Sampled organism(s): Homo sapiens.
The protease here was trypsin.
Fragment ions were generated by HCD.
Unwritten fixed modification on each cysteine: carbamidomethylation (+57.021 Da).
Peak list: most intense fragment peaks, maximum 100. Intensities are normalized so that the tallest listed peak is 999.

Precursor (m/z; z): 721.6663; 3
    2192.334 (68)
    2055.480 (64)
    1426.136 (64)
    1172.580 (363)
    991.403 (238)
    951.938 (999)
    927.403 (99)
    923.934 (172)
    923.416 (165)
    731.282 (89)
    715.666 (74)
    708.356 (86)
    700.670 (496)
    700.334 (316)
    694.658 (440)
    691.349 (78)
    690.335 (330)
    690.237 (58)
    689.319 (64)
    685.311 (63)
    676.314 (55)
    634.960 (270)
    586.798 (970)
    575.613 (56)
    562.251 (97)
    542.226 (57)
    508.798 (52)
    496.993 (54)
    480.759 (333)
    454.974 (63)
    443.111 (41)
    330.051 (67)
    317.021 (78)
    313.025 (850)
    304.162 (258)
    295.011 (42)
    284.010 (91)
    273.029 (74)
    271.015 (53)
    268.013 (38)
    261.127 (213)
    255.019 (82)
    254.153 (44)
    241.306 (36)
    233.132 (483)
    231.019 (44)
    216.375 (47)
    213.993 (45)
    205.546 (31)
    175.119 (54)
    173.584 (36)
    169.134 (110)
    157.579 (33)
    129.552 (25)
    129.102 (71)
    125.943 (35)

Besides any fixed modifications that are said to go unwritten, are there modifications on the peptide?
Yes - oxidation on M1.

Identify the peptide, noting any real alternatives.
M(+15.99)LGGDEEKDPDAAKKEEER [99%]

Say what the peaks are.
{"y1": 175.119, "y2": 304.162, "y4": 562.251, "y5": 690.335, "y8(2+)": 480.759, "y10": 1172.580, "y10(2+)": 586.798, "y12(2+)": 708.356, "y16(2+)": 923.416, "y17(2+)": 951.938, "y17(3+)": 634.960, "b2": 261.127, "b9": 991.403, "b9-CH4SO": 927.403, "a2": 233.132, "parent-CH4SO(3+)": 700.334, "parent-H2O(3+)": 715.666, "parent-CH4SO(3+) M+1": 700.670}